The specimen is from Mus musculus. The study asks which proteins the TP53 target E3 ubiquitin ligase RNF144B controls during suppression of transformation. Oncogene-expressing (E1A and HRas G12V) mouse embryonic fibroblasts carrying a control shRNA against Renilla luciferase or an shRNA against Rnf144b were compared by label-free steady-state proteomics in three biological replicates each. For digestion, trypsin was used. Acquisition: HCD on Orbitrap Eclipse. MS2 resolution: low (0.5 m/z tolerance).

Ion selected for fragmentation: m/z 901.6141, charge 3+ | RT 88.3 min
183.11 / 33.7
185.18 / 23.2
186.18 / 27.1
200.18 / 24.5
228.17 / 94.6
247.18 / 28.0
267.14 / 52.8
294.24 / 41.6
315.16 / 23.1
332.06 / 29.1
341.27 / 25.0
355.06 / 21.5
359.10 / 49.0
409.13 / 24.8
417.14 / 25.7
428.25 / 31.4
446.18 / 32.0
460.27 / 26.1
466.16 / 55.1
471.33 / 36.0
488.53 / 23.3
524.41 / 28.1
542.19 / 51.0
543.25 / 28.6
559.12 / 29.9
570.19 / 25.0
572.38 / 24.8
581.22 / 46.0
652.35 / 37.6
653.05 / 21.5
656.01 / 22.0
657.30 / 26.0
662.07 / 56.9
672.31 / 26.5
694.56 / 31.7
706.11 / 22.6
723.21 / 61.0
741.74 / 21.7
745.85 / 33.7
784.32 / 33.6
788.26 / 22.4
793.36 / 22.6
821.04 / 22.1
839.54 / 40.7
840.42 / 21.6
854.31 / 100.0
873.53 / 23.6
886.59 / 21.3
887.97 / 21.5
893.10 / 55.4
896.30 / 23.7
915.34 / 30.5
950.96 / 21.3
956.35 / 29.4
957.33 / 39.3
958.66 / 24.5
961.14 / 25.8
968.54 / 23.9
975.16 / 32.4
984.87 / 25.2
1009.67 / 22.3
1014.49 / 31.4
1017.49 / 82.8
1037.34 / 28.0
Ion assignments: 359.10 is y3 | 968.54 is y18^2 | 839.54 is b9 | 1009.67 is b11 | 1017.49 is b20^2 | 228.17 is y2-18 | 958.66 is b19-18^2 | 341.27 is y3-18 or b7^2 | 741.74 is y13^2 or b15^2 | 840.42 is b9 13C
Putative IDs:
1. VVKIAGISAGILVFILLLLVVIVIVK (highly likely, 90%)
PTMs: none | Precursor error: -0.5 ppm | Share of listed intensity explained: 19% | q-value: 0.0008